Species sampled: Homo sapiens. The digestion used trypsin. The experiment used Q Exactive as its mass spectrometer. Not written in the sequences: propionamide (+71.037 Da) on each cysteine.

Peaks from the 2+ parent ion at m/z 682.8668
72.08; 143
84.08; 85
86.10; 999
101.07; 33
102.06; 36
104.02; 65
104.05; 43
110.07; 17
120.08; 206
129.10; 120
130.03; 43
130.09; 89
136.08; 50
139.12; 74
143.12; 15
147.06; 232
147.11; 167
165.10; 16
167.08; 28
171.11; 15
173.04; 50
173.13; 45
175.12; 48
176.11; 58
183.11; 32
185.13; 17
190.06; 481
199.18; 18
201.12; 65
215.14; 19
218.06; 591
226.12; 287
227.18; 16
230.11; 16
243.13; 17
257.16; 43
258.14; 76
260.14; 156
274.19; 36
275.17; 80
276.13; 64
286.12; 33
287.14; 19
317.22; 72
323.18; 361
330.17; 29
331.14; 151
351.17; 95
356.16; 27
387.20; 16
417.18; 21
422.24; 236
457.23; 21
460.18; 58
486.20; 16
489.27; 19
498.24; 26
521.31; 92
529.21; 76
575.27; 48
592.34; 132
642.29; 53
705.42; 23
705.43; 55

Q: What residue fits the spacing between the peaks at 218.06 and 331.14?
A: The interval measures 113.08 and matches leucine or isoleucine (L/I), residue mass 113.08.

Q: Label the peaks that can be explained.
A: 72.08: imm(V), 84.08: imm(K-NH3), 86.10: imm(L/I), 101.07: imm(Q), 102.06: imm(E), 120.08: imm(F), 129.10: y1-H2O, 130.09: y1-NH3, 143.12: internal AV-CO, 147.11: y1, 171.11: internal AV, 173.13: internal SL-CO, 183.11: internal SL-H2O, 185.13: internal IA, 190.06: a1, 199.18: internal LI-CO, 201.12: internal SL, 215.14: internal IE-CO, 218.06: b1, 227.18: internal LI, 243.13: internal IE, 257.16: y2-H2O, 258.14: y2-NH3, 275.17: y2, 276.13: internal FQ, 330.17: internal IES, 331.14: b2, 422.24: y3, 460.18: b3, 521.31: y4, 529.21: b4-H2O, 592.34: y5, 642.29: b5-H2O, 705.43: y6

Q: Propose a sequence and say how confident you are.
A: (carb)-CIESLIAVFQK
Match probability: 90%
Other contenders: none in contention

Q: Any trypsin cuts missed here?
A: Missed cleavages: none.